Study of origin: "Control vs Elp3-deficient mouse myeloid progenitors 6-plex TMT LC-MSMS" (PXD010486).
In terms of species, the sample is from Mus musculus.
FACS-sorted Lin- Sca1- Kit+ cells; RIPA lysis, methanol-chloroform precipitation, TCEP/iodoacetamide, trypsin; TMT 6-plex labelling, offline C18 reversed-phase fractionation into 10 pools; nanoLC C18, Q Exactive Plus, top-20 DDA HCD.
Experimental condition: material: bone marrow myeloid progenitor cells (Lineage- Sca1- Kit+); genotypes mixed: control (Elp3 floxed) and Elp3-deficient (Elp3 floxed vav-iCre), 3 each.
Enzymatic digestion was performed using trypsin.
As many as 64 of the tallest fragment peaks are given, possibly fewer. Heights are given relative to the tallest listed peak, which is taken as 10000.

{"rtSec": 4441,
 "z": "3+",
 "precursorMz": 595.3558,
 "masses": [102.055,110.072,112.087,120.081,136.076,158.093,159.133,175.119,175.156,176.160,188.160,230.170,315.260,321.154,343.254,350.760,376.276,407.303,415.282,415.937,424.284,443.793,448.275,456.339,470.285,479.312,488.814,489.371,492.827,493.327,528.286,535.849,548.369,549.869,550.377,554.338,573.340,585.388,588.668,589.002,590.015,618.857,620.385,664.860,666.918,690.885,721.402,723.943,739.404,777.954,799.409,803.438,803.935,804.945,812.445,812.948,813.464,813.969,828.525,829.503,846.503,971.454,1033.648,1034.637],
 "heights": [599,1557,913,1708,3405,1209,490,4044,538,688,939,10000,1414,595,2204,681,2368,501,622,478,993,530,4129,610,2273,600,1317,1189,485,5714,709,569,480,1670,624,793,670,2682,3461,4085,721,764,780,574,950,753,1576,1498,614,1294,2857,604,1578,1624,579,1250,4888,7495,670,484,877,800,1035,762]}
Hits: {"[TMT6plex]-LLK[TMT6plex]GDLAYNYR": "high"}
Modified residues: a TMT 6/10/11-plex tag on the N-terminus and a TMT 6/10/11-plex tag on K3; Molecular formula: C77[13C]8H136N18[15N]2O21; Error: +3.2 ppm; Share of listed intensity explained: 42%; Bond coverage: 9 of 10; Source protein: Protein disulfide-isomerase TMX3 (Tmx3, Q8BXZ1); Location: 107-117
Marked peaks: immonium R-NH3 (112.087), immonium Y (136.076), y_1-NH3 (158.093), y_1 (175.119), intact tag (230.170), a_1 (315.260), y_2-NH3 (321.154), b_1 (343.254), b_3^2 (407.303), b_2 (456.339), b_5^2 (493.327), b_6^2 (549.869), b_7^2 (585.388), y_9^2 (664.860), b_8^2 (666.918), y_10^2 (721.402), b_9^2 (723.943), y_6 (799.409), y_8 (971.454)